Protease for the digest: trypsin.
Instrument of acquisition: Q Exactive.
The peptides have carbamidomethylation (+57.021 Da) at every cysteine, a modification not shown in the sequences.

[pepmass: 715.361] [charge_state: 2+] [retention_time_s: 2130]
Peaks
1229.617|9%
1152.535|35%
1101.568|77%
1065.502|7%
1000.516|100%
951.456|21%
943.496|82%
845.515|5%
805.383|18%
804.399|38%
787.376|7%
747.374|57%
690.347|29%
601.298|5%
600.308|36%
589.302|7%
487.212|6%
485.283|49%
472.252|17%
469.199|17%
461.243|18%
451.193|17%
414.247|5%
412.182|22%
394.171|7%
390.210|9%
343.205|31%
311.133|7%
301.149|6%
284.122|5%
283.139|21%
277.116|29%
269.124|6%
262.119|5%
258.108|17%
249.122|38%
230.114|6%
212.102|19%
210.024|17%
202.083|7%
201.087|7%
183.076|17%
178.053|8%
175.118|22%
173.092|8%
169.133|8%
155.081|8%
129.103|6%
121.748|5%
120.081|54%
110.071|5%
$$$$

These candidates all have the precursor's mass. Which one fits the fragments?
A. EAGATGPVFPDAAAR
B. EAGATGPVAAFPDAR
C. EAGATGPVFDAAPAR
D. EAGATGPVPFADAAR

Result: C, EAGATGPVFDAAPAR. Totals of matched b and y ions: 11 for A, 10 for B, 14 for C and 10 for D.

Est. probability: 90%
Annotation: y1 175.118, y3 343.205, y4 414.247, y5 485.283, y6 600.308, y7 747.374, y9 943.496, y9(2+) 472.252, y10 1000.516, y11 1101.568, y13 1229.617, b2 201.087, b3 258.108, b6 487.212, b2-H2O 183.076, b4-H2O 311.133, b5-H2O 412.182, b6-H2O 469.199, a2 173.092, a3 230.114, internal GP 155.081, internal AGAT 301.149, internal PVFDAA 601.298, imm. F 120.081
Probably mixed in: FESNFNTQATNR [z=2] - b2 277.116, y3 390.210, y4 461.243, y5 589.302, y6 690.347, y8 951.456, y9 1065.502, y10 1152.535